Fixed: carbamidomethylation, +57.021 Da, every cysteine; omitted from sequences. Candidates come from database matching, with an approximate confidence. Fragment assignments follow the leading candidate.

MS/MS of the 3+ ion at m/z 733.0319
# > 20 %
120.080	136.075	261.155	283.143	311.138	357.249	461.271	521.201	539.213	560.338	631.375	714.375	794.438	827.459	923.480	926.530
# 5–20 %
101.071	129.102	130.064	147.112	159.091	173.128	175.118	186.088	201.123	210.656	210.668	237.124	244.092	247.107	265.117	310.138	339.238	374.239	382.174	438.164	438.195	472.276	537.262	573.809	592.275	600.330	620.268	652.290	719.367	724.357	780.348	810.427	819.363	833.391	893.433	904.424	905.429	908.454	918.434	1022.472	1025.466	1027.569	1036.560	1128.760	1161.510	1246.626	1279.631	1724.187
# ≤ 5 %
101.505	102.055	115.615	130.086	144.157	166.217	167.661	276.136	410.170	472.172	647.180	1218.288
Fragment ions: 147.112 [y1] | 261.155 [y3] | 374.239 [y4] | 461.271 [y5] | 560.338 [y6] | 631.375 [y7] | 794.438 [y8] | 923.480 [y9] | 1036.560 [y10] | 908.454 [y17++] | 311.138 [b2] | 382.174 [b3] | 819.363 [b7] | 918.434 [b8] | 1161.510 [b10] | 129.102 [y1-H2O] | 130.086 [y1-NH3] | 573.809 [y11-H2O++] | 283.143 [a2] | 173.128 [int(SI-CO)] | 201.123 [int(SI)] | 244.092 [int(DQ)] | 310.138 [int(PPD)] | 438.195 [int(PPDQ)] | 537.262 [int(PPDQV)] | 652.290 [int(PPDQVD)] | 101.071 [imm(Q)] | 102.055 [imm(E)] | 120.080 [imm(F)] | 136.075 [imm(Y)]
Leading candidate: FYAPPDQVDQLEYAVSIGGK (confident, 99%)
Modifications: none
Error: -0.0 ppm
Cleavages seen: 13 of 19
Protein match: Aminopeptidase (LOC116295370, A0A6P8I2F1)
Precursor neutral mass: 2196.074 Da
Order not shown by the fragments: F1-Y2, P4-Q7, D9-Q10

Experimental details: Sample: Actinia fragacea. The proteins underwent trypsin digestion. Tandem mass spectra were obtained on Q Exactive HF.